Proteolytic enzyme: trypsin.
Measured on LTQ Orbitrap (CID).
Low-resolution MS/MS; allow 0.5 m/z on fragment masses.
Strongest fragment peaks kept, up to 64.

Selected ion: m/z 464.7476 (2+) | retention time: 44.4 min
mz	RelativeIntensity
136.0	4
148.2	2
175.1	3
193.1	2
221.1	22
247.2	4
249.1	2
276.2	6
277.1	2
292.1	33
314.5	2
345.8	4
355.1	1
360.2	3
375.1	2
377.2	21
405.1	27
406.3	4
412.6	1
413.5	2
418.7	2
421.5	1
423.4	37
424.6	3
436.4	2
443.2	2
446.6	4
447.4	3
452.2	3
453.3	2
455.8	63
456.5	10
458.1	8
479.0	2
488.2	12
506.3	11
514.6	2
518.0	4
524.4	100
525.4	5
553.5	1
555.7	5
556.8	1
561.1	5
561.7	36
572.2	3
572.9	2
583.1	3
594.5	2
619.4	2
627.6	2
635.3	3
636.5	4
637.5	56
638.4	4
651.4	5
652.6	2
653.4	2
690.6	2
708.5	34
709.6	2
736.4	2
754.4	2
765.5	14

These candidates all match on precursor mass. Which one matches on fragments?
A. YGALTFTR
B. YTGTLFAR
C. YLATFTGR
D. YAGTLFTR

The answer is A, YGALTFTR. The matched b and y ions number 14 for A, 5 for B, 5 for C and 9 for D.

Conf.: secure, 99%
Identified fragments: 175.1 [y1 +R]; 276.2 [y2 +T]; 423.4 [y3 +F]; 524.4 [y4 +T]; 637.5 [y5 +L]; 708.5 [y6 +A]; 765.5 [y7 +G]; 221.1 [b2 +YG]; 292.1 [b3 +A]; 405.1 [b4 +L]; 506.3 [b5 +T]; 653.4 [b6 +F]; 488.2 [b5-H2O]; 635.3 [b6-H2O]; 193.1 [a2]; 377.2 [a4]; 455.8 [p-H2O 2+]; 424.6 [y3 iso1]; 525.4 [y4 iso1]; 638.4 [y5 iso1]; 709.6 [y6 iso1]